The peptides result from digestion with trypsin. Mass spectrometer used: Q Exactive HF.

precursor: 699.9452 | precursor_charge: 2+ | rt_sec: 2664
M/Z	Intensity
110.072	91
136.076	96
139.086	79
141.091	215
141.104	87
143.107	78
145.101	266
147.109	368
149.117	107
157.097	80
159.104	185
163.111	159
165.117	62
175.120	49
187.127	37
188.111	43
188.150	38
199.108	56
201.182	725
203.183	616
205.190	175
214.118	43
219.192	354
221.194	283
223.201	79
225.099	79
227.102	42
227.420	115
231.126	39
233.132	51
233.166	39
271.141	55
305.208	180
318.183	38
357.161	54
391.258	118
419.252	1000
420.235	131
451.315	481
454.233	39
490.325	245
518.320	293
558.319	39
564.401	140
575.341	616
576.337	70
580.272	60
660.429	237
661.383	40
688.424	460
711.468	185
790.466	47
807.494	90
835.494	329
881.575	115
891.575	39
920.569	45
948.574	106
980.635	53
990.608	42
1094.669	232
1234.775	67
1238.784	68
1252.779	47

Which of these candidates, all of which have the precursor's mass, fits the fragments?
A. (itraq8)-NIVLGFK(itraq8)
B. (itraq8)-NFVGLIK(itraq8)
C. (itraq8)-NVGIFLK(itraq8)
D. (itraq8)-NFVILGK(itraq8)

C, that is, (itraq8)-NVGIFLK(itraq8).

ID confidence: very strong, 99%
Identified fragments: 305.208 [intact tag] | 391.258 [a1] | 419.252 [b1] | 451.315 [y1] | 490.325 [a2] | 518.320 [b2] | 558.319 [b3-NH3] | 564.401 [y2] | 575.341 [b3] | 660.429 [a4] | 688.424 [b4] | 711.468 [y3] | 807.494 [a5] | 835.494 [b5] | 881.575 [y5] | 948.574 [b6] | 980.635 [y6]